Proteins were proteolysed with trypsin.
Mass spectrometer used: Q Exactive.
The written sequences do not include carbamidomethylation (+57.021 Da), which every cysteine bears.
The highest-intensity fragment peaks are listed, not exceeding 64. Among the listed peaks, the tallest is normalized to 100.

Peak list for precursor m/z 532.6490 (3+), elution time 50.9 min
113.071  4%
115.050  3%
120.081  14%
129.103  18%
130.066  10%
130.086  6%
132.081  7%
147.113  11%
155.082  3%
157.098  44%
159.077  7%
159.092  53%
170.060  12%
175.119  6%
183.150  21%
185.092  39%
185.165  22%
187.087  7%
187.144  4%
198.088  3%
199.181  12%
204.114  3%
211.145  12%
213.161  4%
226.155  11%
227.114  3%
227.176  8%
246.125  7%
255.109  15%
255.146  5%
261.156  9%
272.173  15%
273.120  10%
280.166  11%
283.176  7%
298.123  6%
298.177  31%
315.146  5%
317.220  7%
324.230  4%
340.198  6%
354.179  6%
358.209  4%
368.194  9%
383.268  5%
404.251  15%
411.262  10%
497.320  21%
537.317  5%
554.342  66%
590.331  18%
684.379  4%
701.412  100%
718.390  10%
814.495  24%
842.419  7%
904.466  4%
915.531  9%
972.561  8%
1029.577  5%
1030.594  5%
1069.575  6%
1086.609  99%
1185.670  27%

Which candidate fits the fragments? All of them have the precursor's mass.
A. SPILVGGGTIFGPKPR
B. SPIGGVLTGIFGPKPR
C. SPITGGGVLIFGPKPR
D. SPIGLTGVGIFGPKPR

Best fit: A
Counting the matched b and y ions gives 13 for A, 9 for B, 8 for C and 8 for D.

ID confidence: confident, 99%
Explained peaks: int GG = 115.050, imm(F) = 120.081, int GP = 155.082, a2 = 157.098, y1 = 175.119, int PI-28 = 183.150, b2 = 185.092, int LV-28 = 185.165, int IL-28 = 199.181, int PI = 211.145, int LV = 213.161, int PK = 226.155, int IL = 227.176, y2-17 = 255.146, y2 = 272.173, int GGGT = 273.120, b3-18 = 280.166, int GPK = 283.176, b3 = 298.177, int PIL = 324.230, a4 = 383.268, b4 = 411.262, y4 = 497.320, y5-17 = 537.317, y5 = 554.342, y6-17 = 684.379, y6 = 701.412, y7 = 814.495, y9 = 972.561, y10 = 1029.577, y11-17 = 1069.575, y11 = 1086.609, y12 = 1185.670
Likely also present: ASWQWSGLK [z=2] - y1 = 147.113, b2 = 159.077, y3 = 317.220, y4 = 404.251, y5 = 590.331, y6 = 718.390, y7 = 904.466